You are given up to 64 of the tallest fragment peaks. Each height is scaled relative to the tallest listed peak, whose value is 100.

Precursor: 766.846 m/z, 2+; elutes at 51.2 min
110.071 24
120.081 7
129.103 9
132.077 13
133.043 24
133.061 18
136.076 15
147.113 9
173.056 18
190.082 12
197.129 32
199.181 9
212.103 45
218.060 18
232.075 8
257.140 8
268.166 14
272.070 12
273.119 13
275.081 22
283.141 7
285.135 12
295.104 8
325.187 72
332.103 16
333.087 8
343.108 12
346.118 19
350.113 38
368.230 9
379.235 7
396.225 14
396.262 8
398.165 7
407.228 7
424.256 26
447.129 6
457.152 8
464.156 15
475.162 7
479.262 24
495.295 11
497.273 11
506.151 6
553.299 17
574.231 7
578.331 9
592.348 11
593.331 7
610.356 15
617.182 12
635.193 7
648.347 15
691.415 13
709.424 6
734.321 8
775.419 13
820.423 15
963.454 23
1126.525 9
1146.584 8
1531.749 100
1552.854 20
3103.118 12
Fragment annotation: y1 +N 133.061, y2 +G 190.082, y3 +C[Carbamidomethyl] 350.113, y4 +N 464.156, b5 497.273, b6 +L 610.356, b7 +V 709.424, y2-17 173.056, y3-18 332.103, y3-17 333.087, y4-17 447.129, b2-18 197.129, b3-18 268.166, b5-18 479.262, b6-18 592.348, b6-17 593.331, b7-18 691.415, int APN 283.141, int PNL 325.187, int C[Carbamidomethyl]AN 346.118, int APNL 396.225, int PNLV 424.256, int EC[Carbamidomethyl]AN 475.162, int C[Carbamidomethyl]ANC[Carbamidomethyl] 506.151, int PNLVE 553.299, imm C(cam) 133.043
Sequence: LTAPNLVEC[Carbamidomethyl]ANC[Carbamidomethyl]GN
Estimated confidence: 0.99
Modified residues: carbamidomethylation on C9 and carbamidomethylation on C12 | Elemental formula: C61H101N19O23S2 | Theoretical neutral mass: 1531.6759 Da | Explained intensity: 45% | Bonds covered: 7 of 13 | Protein: Large ribosomal subunit protein bL32 (rpmF, A0AAE6IUA6) | Order not fixed by the main ion series: L1-N5, E8-A10

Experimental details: Recorded for this sample: organism: Treponema phagedenis; material: cell pellet. Digestion: trypsin. The mass spectrometer used for acquisition was Q Exactive.